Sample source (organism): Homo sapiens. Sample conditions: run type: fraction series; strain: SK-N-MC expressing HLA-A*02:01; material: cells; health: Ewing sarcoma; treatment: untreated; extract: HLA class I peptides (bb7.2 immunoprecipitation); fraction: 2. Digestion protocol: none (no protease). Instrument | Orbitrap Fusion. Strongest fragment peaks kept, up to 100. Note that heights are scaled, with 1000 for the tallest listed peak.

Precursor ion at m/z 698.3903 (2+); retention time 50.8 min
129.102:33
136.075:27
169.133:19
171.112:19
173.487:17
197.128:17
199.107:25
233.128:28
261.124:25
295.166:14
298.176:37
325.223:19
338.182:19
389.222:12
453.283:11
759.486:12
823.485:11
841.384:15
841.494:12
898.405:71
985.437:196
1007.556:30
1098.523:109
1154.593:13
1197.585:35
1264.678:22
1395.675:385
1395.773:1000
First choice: KIM(ox)PVKQPYYL
Probability: 90%
PTMs: oxidation on M3; Elemental formula: C67H106N14O16S; Precursor mass error: +2.0 ppm; Intensity explained: 52%; Cleavages seen: 5 of 10; From protein: Nonsense-mediated mRNA decay factor SMG7 (SMG7, Q92540); Residues the ladder does not order: K1-I2, P4-Q7, P8-Y9
Ions assigned: p = 1395.773, y8 = 1007.556, imm Y = 136.075, b10 = 1264.678, b3-CH4SO = 325.223, y2 = 295.166, y9 = 1154.593, b7 = 841.494, b3 = 389.222, b7-H2O = 823.485